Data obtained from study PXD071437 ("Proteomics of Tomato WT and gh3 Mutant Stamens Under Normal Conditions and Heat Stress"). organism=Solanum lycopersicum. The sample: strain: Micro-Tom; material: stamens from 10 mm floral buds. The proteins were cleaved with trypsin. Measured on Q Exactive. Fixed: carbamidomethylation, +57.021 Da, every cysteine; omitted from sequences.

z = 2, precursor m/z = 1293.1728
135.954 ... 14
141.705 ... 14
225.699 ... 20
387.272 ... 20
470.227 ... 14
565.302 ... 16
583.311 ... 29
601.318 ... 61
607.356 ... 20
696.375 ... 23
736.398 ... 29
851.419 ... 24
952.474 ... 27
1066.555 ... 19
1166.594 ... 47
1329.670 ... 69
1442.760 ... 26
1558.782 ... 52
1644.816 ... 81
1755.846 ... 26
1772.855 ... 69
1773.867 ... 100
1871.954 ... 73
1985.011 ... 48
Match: ATSDLLLVQSDLYTLTDEGYVIR, probability 0.99
Molecular formula: C115H185N27O40
Theoretical neutral mass: 2584.3272 Da
Error: +1.5 ppm
Cleavages seen: 12 of 22
Measured neutral mass: 2584.331 Da
Order not shown by the fragments: A1-L6, S10-D11, T14-L15, G19-Y20, V21-R23
Peak labels: 387.272 -> y3, 470.227 -> b5-H2O, 583.311 -> b6-H2O, 601.318 -> b6, 607.356 -> y5, 736.398 -> y6, 851.419 -> y7, 952.474 -> y8, 1166.594 -> y10, 1329.670 -> y11, 1442.760 -> y12, 1644.816 -> y14, 1755.846 -> y15-NH3, 1772.855 -> y15, 1773.867 -> y15 isotope, 1871.954 -> y16, 1985.011 -> y17